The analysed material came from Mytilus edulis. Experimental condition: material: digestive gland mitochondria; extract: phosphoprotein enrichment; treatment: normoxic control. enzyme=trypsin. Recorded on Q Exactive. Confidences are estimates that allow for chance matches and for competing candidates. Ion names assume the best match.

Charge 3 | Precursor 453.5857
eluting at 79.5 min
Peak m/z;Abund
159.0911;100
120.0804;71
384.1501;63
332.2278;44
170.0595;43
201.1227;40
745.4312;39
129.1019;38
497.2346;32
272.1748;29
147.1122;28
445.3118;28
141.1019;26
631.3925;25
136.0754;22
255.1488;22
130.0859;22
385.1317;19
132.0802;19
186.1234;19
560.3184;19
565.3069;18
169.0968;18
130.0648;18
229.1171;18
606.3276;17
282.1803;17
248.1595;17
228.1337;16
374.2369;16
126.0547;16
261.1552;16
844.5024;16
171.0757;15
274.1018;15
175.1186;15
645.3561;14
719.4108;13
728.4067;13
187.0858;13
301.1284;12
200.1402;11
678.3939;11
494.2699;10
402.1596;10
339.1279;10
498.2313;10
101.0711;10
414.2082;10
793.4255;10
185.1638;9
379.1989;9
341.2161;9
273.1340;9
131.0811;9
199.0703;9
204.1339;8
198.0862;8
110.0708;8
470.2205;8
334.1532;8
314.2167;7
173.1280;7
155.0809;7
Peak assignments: imm. W 159.0911, b_4-18 384.1501, y_2 332.2278, y_5 745.4312, y_1-18 129.1019, b_5-18 497.2346, y_1 147.1122, y_3 445.3118, y_4 631.3925, y_1-17 130.0859, b_4-17 385.1317, y_6 844.5024, internal SAD 274.1018, y_5-17 728.4067, b_4 402.1596, a_1 101.0711, b_2-17 199.0703, b_2-18 198.0862, y_2-18 314.2167
Best hit: QSADIVNWLK[Carbamidomethyl]K - 75%
Observed mass: 1357.735 Da